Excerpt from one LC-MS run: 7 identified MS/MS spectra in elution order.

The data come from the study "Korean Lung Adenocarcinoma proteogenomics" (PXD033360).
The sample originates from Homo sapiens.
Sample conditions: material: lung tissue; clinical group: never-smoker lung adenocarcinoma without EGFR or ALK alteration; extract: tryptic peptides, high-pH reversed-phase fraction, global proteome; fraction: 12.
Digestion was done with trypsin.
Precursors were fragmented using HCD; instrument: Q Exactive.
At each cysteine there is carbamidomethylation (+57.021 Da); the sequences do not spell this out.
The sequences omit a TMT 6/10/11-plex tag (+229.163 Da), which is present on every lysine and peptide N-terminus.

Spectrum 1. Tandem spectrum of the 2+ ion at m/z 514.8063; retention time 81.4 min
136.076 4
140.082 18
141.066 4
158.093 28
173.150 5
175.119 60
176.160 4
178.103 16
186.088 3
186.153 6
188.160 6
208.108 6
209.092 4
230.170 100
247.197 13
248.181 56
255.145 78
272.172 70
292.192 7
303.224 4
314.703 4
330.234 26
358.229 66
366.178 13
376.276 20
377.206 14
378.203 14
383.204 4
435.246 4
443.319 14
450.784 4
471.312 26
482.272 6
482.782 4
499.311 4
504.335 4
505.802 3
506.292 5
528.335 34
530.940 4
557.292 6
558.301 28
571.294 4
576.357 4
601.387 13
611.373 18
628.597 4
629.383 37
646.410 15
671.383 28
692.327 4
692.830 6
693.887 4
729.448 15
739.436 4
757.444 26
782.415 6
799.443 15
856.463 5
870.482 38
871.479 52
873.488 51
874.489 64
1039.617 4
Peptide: QIGTQPR, probability 0.99
Protein match: Tectonin beta-propeller repeat-containing protein 2 (TECPR2, O15040)
Position in protein: 205-211
Observed mass: 1027.598 Da
Fragment assignments: {"y(1)-NH3": 158.093, "y(1)": 175.119, "cleaved tag": 230.170, "y(2)-NH3": 255.145, "y(2)": 272.172, "a(1)": 330.234, "b(1)": 358.229, "y(3)-NH3": 383.204, "a(2)": 443.319, "b(2)": 471.312, "precursor-H2O^2": 505.802, "precursor-NH3^2": 506.292, "b(3)": 528.335, "y(5)": 558.301, "a(4)": 601.387, "b(4)-H2O": 611.373, "b(4)": 629.383, "y(6)": 671.383, "a(5)": 729.448, "b(5)-H2O": 739.436, "b(5)": 757.444}

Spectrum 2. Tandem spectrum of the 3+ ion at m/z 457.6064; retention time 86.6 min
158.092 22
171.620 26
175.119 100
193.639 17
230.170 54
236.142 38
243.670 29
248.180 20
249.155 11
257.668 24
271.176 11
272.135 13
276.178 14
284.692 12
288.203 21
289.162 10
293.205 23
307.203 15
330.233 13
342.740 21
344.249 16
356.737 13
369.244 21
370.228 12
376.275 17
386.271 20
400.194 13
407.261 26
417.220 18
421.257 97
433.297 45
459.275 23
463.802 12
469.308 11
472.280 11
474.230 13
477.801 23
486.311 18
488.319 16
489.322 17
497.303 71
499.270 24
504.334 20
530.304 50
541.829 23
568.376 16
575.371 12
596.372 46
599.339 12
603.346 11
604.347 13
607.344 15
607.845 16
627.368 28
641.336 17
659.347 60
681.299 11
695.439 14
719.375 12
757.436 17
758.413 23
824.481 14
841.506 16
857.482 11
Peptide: RQVVELQNR, probability 0.99
Protein match: Protein Hook homolog 3 (HOOK3, Q86VS8)
Position in protein: 373-381
Observed mass: 1369.797 Da
Fragment assignments: {"y(1)-NH3": 158.092, "y(1)": 175.119, "b(1)^2": 193.639, "cleaved tag": 230.170, "b(2)-NH3^2": 249.155, "b(2)^2": 257.668, "y(2)-NH3": 272.135, "y(2)": 289.162, "b(3)^2": 307.203, "b(4)^2": 356.737, "b(1)": 386.271, "y(3)-NH3": 400.194, "y(3)": 417.220, "b(5)^2": 421.257, "b(6)^2": 477.801, "b(2)-NH3": 497.303, "y(4)": 530.304, "b(7)^2": 541.829, "b(3)-NH3": 596.372, "y(5)-H2O": 641.336, "y(5)": 659.347, "b(4)-NH3": 695.439, "y(6)": 758.413, "b(5)-NH3": 824.481, "b(5)": 841.506, "y(7)": 857.482}

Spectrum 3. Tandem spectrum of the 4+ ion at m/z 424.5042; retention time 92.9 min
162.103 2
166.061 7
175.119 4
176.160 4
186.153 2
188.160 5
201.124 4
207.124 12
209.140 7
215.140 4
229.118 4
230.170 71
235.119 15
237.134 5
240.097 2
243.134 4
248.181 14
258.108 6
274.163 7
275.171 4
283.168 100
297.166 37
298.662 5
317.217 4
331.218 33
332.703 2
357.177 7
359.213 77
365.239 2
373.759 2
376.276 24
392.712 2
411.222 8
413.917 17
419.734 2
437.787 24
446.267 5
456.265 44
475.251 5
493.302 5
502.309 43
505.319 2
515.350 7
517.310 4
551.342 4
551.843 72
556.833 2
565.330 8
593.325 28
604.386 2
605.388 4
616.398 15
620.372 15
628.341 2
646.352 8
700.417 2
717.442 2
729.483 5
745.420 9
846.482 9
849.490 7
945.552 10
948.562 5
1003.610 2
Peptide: EPHVEQITRK, probability 0.99
Protein match: Peroxynitrite isomerase THAP4 (THAP4, Q8WY91)
Position in protein: 533-542
Observed mass: 1693.988 Da
Fragment assignments: {"internal-VE-CO": 201.124, "internal-PH-CO": 207.124, "internal-HV-CO": 209.140, "internal-IT": 215.140, "internal-VE": 229.118, "cleaved tag": 230.170, "internal-PH": 235.119, "internal-HV": 237.134, "internal-EQ-H2O": 240.097, "internal-EQ": 258.108, "b(3)^2": 297.166, "y(3)^2": 317.217, "a(1)": 331.218, "internal-VEQ": 357.177, "b(1)": 359.213, "y(4)^2": 373.759, "y(1)": 376.276, "b(5)^2": 411.222, "y(8)^3": 413.917, "y(5)^2": 437.787, "y(9)^3": 446.267, "b(2)": 456.265, "b(6)^2": 475.251, "y(6)-H2O^2": 493.302, "y(6)^2": 502.309, "y(2)-NH3": 515.350, "y(7)^2": 551.843, "a(3)": 565.330, "b(3)": 593.325, "y(3)-NH3": 616.398, "y(8)^2": 620.372, "y(4)-NH3": 729.483, "y(6)": 1003.610}

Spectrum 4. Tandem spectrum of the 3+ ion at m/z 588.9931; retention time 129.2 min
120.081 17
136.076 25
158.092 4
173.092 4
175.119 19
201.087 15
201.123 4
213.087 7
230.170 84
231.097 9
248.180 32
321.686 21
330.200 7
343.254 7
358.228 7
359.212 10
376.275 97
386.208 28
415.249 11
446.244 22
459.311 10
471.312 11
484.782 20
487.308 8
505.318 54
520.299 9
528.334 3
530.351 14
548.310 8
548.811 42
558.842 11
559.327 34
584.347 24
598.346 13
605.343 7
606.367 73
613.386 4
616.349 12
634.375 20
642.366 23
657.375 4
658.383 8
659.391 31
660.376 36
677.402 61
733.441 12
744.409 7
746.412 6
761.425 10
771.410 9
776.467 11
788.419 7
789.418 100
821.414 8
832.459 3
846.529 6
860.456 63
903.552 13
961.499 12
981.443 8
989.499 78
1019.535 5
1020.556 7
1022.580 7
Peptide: ESLTEAEVATEK, probability 0.99
Protein match: DNA ligase 1 (LIG1, P18858)
Position in protein: 162-173
Observed mass: 1763.957 Da
Fragment assignments: {"internal-AT": 173.092, "internal-EA": 201.087, "internal-SL": 201.123, "internal-TE-H2O": 213.087, "cleaved tag": 230.170, "internal-TE": 231.097, "y(4)-H2O^2": 330.200, "b(1)": 359.212, "y(1)": 376.275, "b(2)": 446.244, "y(2)-H2O": 487.308, "y(2)": 505.318, "b(3)": 559.327, "y(3)": 606.367, "b(4)-H2O": 642.366, "y(4)-H2O": 659.391, "b(4)": 660.376, "y(4)": 677.402, "a(5)": 761.425, "b(5)-H2O": 771.410, "y(5)": 776.467, "b(5)": 789.418, "a(6)": 832.459, "b(6)": 860.456, "a(7)": 961.499, "b(7)": 989.499}

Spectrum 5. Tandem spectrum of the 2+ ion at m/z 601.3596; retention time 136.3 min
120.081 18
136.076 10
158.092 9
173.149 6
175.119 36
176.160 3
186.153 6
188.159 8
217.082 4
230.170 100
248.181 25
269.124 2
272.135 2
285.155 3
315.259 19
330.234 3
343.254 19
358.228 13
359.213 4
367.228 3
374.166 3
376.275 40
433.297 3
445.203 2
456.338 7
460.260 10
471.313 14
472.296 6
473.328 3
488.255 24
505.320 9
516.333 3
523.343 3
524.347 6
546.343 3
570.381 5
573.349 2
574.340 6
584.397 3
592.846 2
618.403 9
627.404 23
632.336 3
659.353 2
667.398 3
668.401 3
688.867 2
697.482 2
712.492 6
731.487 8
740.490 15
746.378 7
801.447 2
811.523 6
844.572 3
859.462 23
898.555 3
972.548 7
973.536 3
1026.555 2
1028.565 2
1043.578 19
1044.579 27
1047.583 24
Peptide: ILNGLASER, probability 0.99
Protein match: Mechanosensitive cation channel TMEM63A (TMEM63A, O94886)
Position in protein: 756-764
Observed mass: 1200.705 Da
Fragment assignments: {"y(1)-NH3": 158.092, "y(1)": 175.119, "cleaved tag": 230.170, "internal-LNG": 285.155, "a(1)": 315.259, "b(1)": 343.254, "y(3)-NH3": 374.166, "y(4)-NH3": 445.203, "b(2)": 456.338, "b(3)": 570.381, "precursor-NH3^2": 592.846, "b(4)": 627.404, "y(6)": 632.336, "a(5)": 712.492, "b(5)": 740.490, "y(7)": 746.378, "b(6)": 811.523, "y(8)": 859.462, "b(7)": 898.555}

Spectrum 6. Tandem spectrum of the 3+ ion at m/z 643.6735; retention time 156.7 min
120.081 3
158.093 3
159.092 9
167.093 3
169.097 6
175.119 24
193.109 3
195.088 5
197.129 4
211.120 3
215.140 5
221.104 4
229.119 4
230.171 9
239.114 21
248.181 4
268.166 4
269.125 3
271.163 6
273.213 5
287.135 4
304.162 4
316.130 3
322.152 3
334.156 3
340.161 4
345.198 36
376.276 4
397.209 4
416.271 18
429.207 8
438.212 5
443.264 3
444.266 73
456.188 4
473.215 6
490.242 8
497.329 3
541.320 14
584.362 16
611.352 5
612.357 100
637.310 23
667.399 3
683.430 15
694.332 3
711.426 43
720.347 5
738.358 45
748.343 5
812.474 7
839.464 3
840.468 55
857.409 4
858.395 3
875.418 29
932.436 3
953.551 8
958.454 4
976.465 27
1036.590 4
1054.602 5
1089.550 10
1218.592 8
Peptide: DVPAVEITHTFWER, probability 0.99
Protein match: Amine oxidase [flavin-containing] A (MAOA, P21397)
Position in protein: 480-493
Observed mass: 1927.999 Da
Fragment assignments: {"imm(F)": 120.081, "y(1)-NH3": 158.093, "imm(W)": 159.092, "internal-PA": 169.097, "y(1)": 175.119, "internal-VP": 197.129, "internal-TH-CO": 211.120, "internal-IT": 215.140, "internal-TH-H2O": 221.104, "internal-VE": 229.119, "cleaved tag": 230.171, "internal-TH": 239.114, "internal-VPA": 268.166, "y(2)-NH3": 287.135, "y(2)": 304.162, "internal-WE": 316.130, "internal-THT-H2O": 322.152, "internal-FW": 334.156, "internal-THT": 340.161, "b(1)": 345.198, "internal-PAVE": 397.209, "a(2)": 416.271, "y(6)-H2O^2": 429.207, "y(6)^2": 438.212, "b(2)": 444.266, "y(3)-NH3": 473.215, "y(3)": 490.242, "b(3)": 541.320, "a(4)": 584.362, "b(4)": 612.357, "y(4)": 637.310, "a(5)": 683.430, "b(5)": 711.426, "y(5)-H2O": 720.347, "y(5)": 738.358, "a(6)": 812.474, "b(6)": 840.468, "y(6)-H2O": 857.409, "y(6)-NH3": 858.395, "y(6)": 875.418, "b(7)": 953.551, "y(7)-H2O": 958.454, "y(7)": 976.465, "b(8)-H2O": 1036.590, "b(8)": 1054.602, "y(8)": 1089.550, "y(9)": 1218.592}

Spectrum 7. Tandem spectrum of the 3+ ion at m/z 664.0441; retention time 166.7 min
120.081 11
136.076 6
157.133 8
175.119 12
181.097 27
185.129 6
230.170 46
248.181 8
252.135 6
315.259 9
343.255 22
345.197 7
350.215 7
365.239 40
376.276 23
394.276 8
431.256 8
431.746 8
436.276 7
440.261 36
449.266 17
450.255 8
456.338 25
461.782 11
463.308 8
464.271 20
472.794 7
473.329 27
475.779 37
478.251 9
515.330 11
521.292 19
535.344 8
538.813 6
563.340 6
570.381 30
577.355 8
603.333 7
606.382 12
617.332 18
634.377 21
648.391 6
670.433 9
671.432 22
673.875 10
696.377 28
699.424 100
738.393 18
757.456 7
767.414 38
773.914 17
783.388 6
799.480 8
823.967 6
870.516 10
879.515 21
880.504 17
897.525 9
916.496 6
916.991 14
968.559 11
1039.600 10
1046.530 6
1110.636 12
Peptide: DKLECELEALVGR, probability 0.90
Protein match: Centrosomal protein of 57 kDa (CEP57, Q86XR8)
Position in protein: 395-407
Observed mass: 1989.110 Da
Fragment assignments: {"y(1)": 175.119, "cleaved tag": 230.170, "b(1)": 345.197, "b(4)^2": 472.794, "y(5)": 515.330, "b(6)^2": 617.332, "b(7)^2": 673.875, "b(8)^2": 738.393, "y(7)": 757.456, "b(9)^2": 773.914, "y(9)": 1046.530}